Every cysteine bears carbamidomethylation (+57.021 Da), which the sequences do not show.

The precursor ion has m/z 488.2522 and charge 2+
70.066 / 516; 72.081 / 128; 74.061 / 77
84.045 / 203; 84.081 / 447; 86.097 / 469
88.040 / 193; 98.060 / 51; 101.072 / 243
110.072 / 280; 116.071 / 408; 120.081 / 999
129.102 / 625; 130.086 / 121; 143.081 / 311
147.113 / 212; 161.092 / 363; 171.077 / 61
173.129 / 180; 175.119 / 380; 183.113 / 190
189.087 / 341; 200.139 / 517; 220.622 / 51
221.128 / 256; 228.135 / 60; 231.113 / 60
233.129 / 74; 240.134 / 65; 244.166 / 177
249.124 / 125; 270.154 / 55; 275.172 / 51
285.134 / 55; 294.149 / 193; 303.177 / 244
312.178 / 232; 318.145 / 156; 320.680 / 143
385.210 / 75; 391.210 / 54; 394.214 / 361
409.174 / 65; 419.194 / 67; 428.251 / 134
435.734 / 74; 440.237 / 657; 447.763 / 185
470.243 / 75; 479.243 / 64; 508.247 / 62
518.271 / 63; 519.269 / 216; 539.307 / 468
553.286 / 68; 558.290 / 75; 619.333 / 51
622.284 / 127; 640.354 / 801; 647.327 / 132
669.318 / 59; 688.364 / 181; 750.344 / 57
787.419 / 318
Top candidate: STFTVHQR
Match confidence: 90%
Formula: C42H66N14O13; Calculated mass: 974.4934 Da; Mass error: -3.6 ppm; Matched intensity: 51%; Taxon: Homo sapiens; Order not fixed by the main ion series: S1-T2
Peak assignments:
- 175.12: y1
- 303.18: y2
- 440.24: y3
- 539.31: y4
- 270.15: y4^2
- 640.35: y5
- 320.68: y5^2
- 787.42: y6
- 394.21: y6^2
- 189.09: b2
- 385.21: y6-H2O^2
- 435.73: y7-H2O^2
- 171.08: b2-H2O
- 318.15: b3-H2O
- 419.19: b4-H2O
- 161.09: a2
- 479.24: prec-H2O^2
- 221.13: int. TF-CO
- 231.11: int. TF-H2O
- 249.12: int. TF
- 72.08: immonium V
- 74.06: immonium T
- 84.05: immonium Q-NH3
- 101.07: immonium Q
- 110.07: immonium H
- 120.08: immonium F

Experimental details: The sample was prepared from Homo sapiens. Experimental condition: strain: U2OS; treatment: hydroxyurea; time: 2 h; extract: His10-SUMO-2 conjugate purification (denaturing). The enzyme used for digestion was trypsin. Precursor fragmentation: HCD.